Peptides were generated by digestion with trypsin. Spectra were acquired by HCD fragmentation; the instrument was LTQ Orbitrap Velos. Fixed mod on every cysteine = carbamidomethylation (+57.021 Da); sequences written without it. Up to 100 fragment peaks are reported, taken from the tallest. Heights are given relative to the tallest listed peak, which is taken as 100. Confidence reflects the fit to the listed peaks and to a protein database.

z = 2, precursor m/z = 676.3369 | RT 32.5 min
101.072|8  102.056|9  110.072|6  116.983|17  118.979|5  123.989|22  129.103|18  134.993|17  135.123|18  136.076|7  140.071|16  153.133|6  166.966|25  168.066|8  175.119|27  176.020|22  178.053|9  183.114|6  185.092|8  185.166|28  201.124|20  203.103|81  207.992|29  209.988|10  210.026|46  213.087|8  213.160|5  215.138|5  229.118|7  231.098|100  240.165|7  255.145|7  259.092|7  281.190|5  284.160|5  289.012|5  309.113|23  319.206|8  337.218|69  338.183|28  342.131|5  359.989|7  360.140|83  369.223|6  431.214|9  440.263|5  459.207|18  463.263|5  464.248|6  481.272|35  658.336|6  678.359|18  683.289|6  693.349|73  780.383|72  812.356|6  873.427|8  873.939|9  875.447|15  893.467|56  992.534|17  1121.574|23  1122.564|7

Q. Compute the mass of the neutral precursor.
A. 1350.659 Da, found by subtracting 1.00728 from the m/z and multiplying the difference by 2.

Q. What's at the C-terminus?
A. Lysine, K.

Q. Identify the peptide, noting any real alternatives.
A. TEEVLSPDGSPSK(+6) (99%)

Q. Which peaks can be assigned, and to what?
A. {"102.056": "immonium E", "135.123": "y1-H2O", "153.133": "y1", "183.114": "LS-H2O internal", "185.092": "SP internal", "185.166": "VL-CO internal", "201.124": "LS internal", "203.103": "a2", "213.087": "b2-H2O", "213.160": "VL internal", "229.118": "EV internal", "231.098": "b2", "240.165": "y2", "259.092": "EE internal", "319.206": "y3-H2O", "337.218": "y3", "342.131": "b3-H2O", "360.140": "b3", "431.214": "a4", "459.207": "b4", "463.263": "y5-H2O", "464.248": "y5-NH3", "481.272": "y5", "693.349": "y7", "780.383": "y8", "893.467": "y9", "992.534": "y10", "1121.574": "y11"}

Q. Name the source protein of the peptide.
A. Gamma-adducin (Add3, Q9QYB5), residues 668 to 680.

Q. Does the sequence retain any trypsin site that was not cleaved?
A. There are none.

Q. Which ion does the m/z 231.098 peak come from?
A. The m/z 231.098 peak is b2, meaning the first 2 residues (TE), charge 1+.